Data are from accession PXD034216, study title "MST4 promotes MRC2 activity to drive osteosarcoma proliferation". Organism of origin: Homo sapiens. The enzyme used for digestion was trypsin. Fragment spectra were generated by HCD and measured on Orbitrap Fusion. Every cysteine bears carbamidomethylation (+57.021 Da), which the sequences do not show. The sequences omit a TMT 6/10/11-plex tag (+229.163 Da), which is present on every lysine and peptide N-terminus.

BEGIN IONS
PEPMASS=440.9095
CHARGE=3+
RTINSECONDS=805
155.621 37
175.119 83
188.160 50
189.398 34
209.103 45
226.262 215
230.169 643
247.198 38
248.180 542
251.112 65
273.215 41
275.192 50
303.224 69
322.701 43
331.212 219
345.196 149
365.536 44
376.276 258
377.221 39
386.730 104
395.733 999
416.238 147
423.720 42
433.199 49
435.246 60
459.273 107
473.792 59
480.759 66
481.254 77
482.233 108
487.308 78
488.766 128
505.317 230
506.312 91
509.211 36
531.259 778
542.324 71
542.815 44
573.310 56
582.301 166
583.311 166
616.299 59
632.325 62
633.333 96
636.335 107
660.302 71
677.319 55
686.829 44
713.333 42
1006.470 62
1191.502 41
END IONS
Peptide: DADEREK
How sure: 99%
PTMs: only the fixed ones
Theoretical neutral mass: 1319.7087 Da
Explained intensity: 55%
Bond coverage: 6 of 6
Species: Homo sapiens
Measured neutral mass: 1319.707 Da
Annotated peaks: {"cleaved tag": 230.169, "y3-NH3^2": 322.701, "y3^2": 331.212, "b1": 345.196, "y1": 376.276, "y4-H2O^2": 386.730, "y4^2": 395.733, "b2": 416.238, "y2-H2O": 487.308, "y6^2": 488.766, "y2": 505.317, "b3": 531.259, "b4": 660.302}